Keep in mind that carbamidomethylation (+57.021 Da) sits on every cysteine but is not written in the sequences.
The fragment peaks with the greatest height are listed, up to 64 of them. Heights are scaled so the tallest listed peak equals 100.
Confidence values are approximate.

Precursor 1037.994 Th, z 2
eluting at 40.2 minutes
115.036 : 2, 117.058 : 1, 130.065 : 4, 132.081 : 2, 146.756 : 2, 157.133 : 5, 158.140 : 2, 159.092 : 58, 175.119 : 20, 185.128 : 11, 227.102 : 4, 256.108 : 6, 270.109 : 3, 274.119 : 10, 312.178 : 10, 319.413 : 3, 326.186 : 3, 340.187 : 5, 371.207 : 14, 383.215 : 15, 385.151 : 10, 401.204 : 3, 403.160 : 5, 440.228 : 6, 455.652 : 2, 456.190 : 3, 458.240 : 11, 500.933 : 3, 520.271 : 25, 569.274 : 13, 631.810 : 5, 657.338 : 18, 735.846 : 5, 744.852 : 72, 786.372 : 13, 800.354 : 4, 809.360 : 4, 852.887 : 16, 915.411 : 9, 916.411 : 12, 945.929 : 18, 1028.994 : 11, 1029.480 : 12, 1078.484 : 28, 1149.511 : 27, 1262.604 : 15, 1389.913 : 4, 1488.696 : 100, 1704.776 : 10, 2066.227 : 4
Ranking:
1) AIWSQ[Deamidated]PELAYEEHHAHR	very high
Theoretical neutral mass: 2073.9657 Da
Cleavages seen: 14 of 16
Protein match: Xaa-Arg dipeptidase (PM20D2, Q8IYS1)
Order not fixed by the main ion series: A1-I2, P6-E7
Interpreted peaks:
115.036 : 2 = ?, 117.058 : 1 = ?, 130.065 : 4 = ?, 132.081 : 2 = ?, 146.756 : 2 = ?, 157.133 : 5 = a2, 158.140 : 2 = ?, 159.092 : 58 = immonium W, 175.119 : 20 = y1, 185.128 : 11 = b2, 227.102 : 4 = internal Q[Deamidated]P, 256.108 : 6 = internal WS-H2O, 270.109 : 3 = ?, 274.119 : 10 = internal WS, 312.178 : 10 = y2, 319.413 : 3 = ?, 326.186 : 3 = ?, 340.187 : 5 = internal PEL, 371.207 : 14 = b3, 383.215 : 15 = y3, 385.151 : 10 = internal WSQ[Deamidated]-H2O, 401.204 : 3 = ?, 403.160 : 5 = internal WSQ[Deamidated], 440.228 : 6 = b4-H2O, 455.652 : 2 = ?, 456.190 : 3 = ?, 458.240 : 11 = b4, 500.933 : 3 = ?, 520.271 : 25 = y4, 569.274 : 13 = b5-H2O, 631.810 : 5 = y10^2+, 657.338 : 18 = y5, 735.846 : 5 = y12-H2O^2+, 744.852 : 72 = y12^2+, 786.372 : 13 = y6, 800.354 : 4 = ?, 809.360 : 4 = ?, 852.887 : 16 = y14^2+, 915.411 : 9 = y7, 916.411 : 12 = ?, 945.929 : 18 = y15^2+, 1028.994 : 11 = p-H2O^2+, 1029.480 : 12 = p-NH3^2+, 1078.484 : 28 = y8, 1149.511 : 27 = y9, 1262.604 : 15 = y10, 1389.913 : 4 = ?, 1488.696 : 100 = y12, 1704.776 : 10 = y14, 2066.227 : 4 = ?

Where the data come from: Sample species: Homo sapiens. Proteins were proteolysed with trypsin. Which fragmentation method? HCD.